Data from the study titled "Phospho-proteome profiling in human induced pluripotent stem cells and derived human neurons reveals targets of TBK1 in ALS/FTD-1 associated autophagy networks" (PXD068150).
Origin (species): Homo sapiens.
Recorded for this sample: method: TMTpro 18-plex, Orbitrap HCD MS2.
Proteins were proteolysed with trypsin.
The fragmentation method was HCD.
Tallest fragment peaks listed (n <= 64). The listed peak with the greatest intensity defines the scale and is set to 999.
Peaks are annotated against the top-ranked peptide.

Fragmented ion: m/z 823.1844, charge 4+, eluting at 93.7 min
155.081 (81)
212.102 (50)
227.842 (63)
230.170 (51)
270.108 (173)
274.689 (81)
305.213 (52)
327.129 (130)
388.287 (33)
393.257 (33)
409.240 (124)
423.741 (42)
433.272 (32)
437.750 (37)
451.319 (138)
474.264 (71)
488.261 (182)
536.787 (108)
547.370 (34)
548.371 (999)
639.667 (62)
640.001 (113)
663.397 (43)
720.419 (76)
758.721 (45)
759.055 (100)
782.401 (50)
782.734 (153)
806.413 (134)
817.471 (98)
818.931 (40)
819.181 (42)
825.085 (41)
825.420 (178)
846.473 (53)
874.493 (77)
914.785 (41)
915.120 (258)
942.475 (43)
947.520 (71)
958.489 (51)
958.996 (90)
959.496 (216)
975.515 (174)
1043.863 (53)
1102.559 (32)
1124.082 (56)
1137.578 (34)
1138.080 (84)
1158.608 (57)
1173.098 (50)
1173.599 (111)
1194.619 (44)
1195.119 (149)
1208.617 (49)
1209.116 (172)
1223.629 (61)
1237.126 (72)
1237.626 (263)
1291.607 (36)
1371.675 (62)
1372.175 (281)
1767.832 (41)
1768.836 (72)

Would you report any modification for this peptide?
Yes. Modification(s): a TMTpro tag on the N-terminus and a TMTpro tag on K26.

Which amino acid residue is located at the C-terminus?
Lysine, written K.

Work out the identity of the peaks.
451.319 is y1, 548.371 is y2, 274.689 is y2++, 663.397 is y3, 720.419 is y4, 817.471 is y5, 409.240 is y5++, 874.493 is y6, 437.750 is y6++, 433.272 is b1, 846.473 is b4, 423.741 is b4++, 975.515 is b5, 488.261 is b5++, 536.787 is b6++, 958.996 is b14++, 639.667 is b14+++, 1137.578 is b18++, 758.721 is b18+++, 1173.098 is b19++, 782.401 is b19+++, 1208.617 is b20++, 1237.126 is b21++, 825.085 is b21+++, 1371.675 is b24++, 914.785 is b24+++, 958.489 is b5-NH3, 947.520 is a5, 818.931 is precursor-NH3++++, 155.081 is internal PG, 212.102 is internal GPG, 270.108 is internal PGD, 327.129 is internal GPGD, 305.213 is tag ion, 640.001 is b14+++ M+1, 759.055 is b18+++ M+1, 819.181 is precursor-NH3++++ M+1, 1138.080 is b18++ M+1, 1173.599 is b19++ M+1

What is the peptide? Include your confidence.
{"(+304.21)-QRQEEPPPGPQRPDQSAAAAGPGDPK(+304.21)": 0.99}

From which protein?
Telomerase RNA component interacting RNase (TRIR, Q9BQ61), residues 79 to 104.

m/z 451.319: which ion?
You are looking at y1 at m/z 451.319, which corresponds to the last residue (K), charge 1+.